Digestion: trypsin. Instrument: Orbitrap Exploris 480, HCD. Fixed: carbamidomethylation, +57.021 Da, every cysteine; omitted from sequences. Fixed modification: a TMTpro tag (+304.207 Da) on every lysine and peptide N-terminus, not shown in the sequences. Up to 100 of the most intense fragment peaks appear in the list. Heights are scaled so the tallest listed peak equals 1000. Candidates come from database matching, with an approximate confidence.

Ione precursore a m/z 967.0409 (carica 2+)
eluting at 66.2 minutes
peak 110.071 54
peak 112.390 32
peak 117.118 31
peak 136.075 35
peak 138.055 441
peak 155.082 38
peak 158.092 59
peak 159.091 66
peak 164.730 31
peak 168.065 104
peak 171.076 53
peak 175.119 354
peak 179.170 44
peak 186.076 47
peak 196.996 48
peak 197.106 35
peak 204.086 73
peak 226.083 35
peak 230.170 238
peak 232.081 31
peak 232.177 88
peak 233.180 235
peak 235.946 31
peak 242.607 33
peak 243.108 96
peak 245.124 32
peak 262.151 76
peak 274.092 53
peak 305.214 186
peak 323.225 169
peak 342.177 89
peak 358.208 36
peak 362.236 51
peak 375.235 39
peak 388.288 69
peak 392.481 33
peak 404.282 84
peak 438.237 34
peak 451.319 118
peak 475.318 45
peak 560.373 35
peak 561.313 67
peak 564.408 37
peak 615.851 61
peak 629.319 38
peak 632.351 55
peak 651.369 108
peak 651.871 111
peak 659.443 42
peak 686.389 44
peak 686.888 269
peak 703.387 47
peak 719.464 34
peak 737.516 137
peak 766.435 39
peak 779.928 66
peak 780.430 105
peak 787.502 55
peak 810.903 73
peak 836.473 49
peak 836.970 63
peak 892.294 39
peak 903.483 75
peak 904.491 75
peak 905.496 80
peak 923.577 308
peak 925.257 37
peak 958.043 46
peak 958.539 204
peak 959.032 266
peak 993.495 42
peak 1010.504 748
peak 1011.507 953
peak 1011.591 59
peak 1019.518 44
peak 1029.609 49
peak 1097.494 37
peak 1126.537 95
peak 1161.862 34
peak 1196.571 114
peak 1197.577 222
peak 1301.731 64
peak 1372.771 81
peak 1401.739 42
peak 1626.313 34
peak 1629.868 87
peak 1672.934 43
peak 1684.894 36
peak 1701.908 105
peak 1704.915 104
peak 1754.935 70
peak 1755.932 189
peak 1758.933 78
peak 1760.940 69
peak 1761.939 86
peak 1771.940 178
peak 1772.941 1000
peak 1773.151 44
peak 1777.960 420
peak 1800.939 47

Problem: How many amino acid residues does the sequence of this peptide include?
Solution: The peptide is 12 residues long.

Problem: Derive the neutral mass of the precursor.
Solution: 1932.067 Da = 2 × (m/z − 1.00728).

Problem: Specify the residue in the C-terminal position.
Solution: Arginine, R.

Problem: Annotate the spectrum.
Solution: 175.119 [y1] | 262.151 [y2] | 375.235 [y3] | 561.313 [y4] | 632.351 [y5] | 703.387 [y6] | 1010.504 [y9] | 1196.571 [y11] | 737.516 [b1] | 923.577 [b3] | 615.851 [b6++] | 1301.731 [b7] | 651.369 [b7++] | 1372.771 [b8] | 686.888 [b8++] | 779.928 [b9++] | 836.473 [b10++] | 158.092 [y1-NH3] | 245.124 [y2-NH3] | 358.208 [y3-NH3] | 958.043 [prec-H2O++] | 136.075 [imm Y] | 159.091 [imm W] | 305.214 [intact tag] | 651.871 [b7++ iso1] | 780.430 [b9++ iso1] | 836.970 [b10++ iso1] | 1011.507 [y9 iso1]

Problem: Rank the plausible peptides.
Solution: KADGSYAAWLSR
ID confidence: almost certain

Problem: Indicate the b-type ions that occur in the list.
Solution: b1, b3, b6, b7, b8, b9 and b10.

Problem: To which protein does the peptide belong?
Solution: Complement C4-A (C4A, P0C0L4), residues 1061 to 1072; the same sequence is also encoded elsewhere (other genes: 1).

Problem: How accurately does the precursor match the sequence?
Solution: A theoretical m/z of 967.0430 puts the error at -2.2 ppm.

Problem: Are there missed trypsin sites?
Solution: 1 missed: after K1.